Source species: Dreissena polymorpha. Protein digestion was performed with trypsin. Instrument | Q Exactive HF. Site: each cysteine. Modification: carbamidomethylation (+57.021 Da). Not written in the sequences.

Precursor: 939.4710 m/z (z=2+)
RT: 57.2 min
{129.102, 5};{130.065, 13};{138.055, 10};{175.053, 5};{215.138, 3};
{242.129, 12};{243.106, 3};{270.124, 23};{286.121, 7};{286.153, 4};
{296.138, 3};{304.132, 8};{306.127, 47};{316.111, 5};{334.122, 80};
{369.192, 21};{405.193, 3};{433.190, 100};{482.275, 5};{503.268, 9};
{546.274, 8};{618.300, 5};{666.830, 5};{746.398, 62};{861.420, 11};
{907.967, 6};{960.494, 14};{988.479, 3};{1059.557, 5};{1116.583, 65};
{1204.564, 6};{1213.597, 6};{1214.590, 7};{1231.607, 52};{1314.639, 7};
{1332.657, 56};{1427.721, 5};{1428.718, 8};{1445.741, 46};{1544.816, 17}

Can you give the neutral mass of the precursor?
The m/z less the proton mass (1.00728), all multiplied by 2, is 1876.927 Da.

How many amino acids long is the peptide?
It has 16 residues.

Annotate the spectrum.
- 503.268: y4
- 746.398: y6 +SR
- 861.420: y7 +D
- 960.494: y8 +V
- 1059.557: y9 +V
- 1116.583: y10 +G
- 1231.607: y11 +N[Deamidated]
- 1332.657: y12 +T
- 666.830: y12^2
- 1445.741: y13 +L
- 1544.816: y14 +V
- 334.122: b2 +M[Oxidation]W
- 433.190: b3 +V
- 546.274: b4 +L
- 129.102: y1-H2O
- 1213.597: y11-H2O
- 1214.590: y11-NH3
- 1314.639: y12-H2O
- 1427.721: y13-H2O
- 1428.718: y13-NH3
- 270.124: b2-CH4SO
- 316.111: b2-H2O
- 369.192: b3-CH4SO
- 482.275: b4-CH4SO
- 306.127: a2
- 405.193: a3
- 215.138: internal LT
- 286.153: internal WV

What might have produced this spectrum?
M[Oxidation]WVLTN[Deamidated]GVVDSRPCVK
P(correct): 95%
Other candidates: none in contention